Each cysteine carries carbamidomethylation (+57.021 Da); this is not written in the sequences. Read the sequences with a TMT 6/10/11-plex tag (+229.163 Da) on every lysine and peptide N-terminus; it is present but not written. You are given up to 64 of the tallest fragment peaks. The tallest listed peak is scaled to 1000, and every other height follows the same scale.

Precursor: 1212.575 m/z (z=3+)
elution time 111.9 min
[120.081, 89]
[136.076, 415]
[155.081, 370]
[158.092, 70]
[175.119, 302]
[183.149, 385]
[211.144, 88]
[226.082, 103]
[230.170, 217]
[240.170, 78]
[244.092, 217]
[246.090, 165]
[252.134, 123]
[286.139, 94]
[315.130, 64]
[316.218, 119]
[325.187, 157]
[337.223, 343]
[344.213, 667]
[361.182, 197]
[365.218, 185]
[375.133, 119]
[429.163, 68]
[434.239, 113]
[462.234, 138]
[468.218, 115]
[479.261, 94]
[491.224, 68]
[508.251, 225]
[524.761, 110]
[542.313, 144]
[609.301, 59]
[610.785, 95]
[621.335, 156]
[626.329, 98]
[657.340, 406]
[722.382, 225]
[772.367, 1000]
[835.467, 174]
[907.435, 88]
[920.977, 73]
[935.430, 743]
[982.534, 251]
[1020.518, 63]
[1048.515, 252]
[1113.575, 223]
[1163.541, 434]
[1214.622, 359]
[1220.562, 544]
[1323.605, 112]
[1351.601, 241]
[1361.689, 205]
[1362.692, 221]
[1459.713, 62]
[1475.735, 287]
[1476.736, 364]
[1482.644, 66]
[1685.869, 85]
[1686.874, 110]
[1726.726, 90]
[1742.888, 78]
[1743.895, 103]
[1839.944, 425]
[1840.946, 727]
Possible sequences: {"NPTDDYLDGMMNEAPGPINFTMFLTLFGER": "99%"}
Molecular formula: C159[13C]4H244N37[15N]O50S3 | Calculated monoisotopic mass: 3634.6985 Da | Matched intensity: 91% | Backbone bonds with an ion: 25 of 29 | Source protein: Myosin regulatory light chain sqh (sqh, P40423) | Position in protein: 66-95 | Organism: Drosophila melanogaster | Measured neutral mass: 3634.703 Da
Marked peaks: imm. F = 120.081, imm. Y = 136.076, int(PG) = 155.081, y1-NH3 = 158.092, y1 = 175.119, int(PI-CO) = 183.149, int(PI) = 211.144, int(NE-H2O) = 226.082, whole tag = 230.170, int(NE) = 244.092, int(MN) = 246.090, int(PGP) = 252.134, int(LDG) = 286.139, int(NEA) = 315.130, a1 = 316.218, int(PIN) = 325.187, b1 = 344.213, y3 = 361.182, int(PGPI) = 365.218, int(MNE) = 375.133, int(PTDD) = 429.163, int(PGPIN) = 479.261, y4-NH3 = 491.224, y4 = 508.251, b3 = 542.313, y5 = 621.335, int(PGPINF) = 626.329, b4 = 657.340, y6 = 722.382, b5 = 772.367, y7 = 835.467, a6 = 907.435, b6 = 935.430, y8 = 982.534, y18²⁺ = 1020.518, b7 = 1048.515, y9 = 1113.575, b8 = 1163.541, y10 = 1214.622, b9 = 1220.562, a10 = 1323.605, b10 = 1351.601, y11 = 1361.689, y11 isotope = 1362.692, y12 = 1475.735, y12 isotope = 1476.736, b11 = 1482.644, y14 = 1685.869, y14 isotope = 1686.874, y15 = 1742.888, y15 isotope = 1743.895, y16 = 1839.944, y16 isotope = 1840.946

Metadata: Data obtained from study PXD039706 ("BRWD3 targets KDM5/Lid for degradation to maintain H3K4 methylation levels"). The sample material stems from Drosophila melanogaster. Recorded for this sample: material: embryos; time: 18-24 h after egg laying; extract: anti-HA immunoprecipitation; mixed conditions: BRWD3-HA IP and Oregon-R control IP, 3 replicates each. Proteolysis was carried out with trypsin. Instrument: Orbitrap Fusion; fragmentation: HCD.